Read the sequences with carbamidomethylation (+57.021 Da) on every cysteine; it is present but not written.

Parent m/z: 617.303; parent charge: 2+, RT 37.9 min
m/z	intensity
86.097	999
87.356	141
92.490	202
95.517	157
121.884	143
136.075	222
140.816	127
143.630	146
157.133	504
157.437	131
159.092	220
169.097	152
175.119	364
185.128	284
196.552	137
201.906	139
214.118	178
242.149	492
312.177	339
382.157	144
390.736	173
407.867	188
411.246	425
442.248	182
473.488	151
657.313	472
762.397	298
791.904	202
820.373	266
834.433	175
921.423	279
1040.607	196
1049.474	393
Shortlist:
- LAGATYMDVHR (confidence 99%)
Mods: none
Formula: C53H84N16O16S
Theoretical neutral mass: 1232.5972 Da
Explained intensity: 58%
Cleavages seen: 8 of 10
Observed mass: 1232.591 Da
Fragment ions: y1 = 175.119, y2 = 312.177, y3 = 411.246, y5 = 657.313, y6 = 820.373, y7 = 921.423, y9 = 1049.474, b2 = 185.128, b3 = 242.149, a2 = 157.133, L/I immonium = 86.097, Y immonium = 136.075

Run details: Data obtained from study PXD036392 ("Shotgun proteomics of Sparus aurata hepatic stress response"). Material from Sparus aurata was analysed. The sample: material: liver; trial: overcrowding; time: 54 days. Protease used: trypsin. Instrument for these spectra: Q Exactive.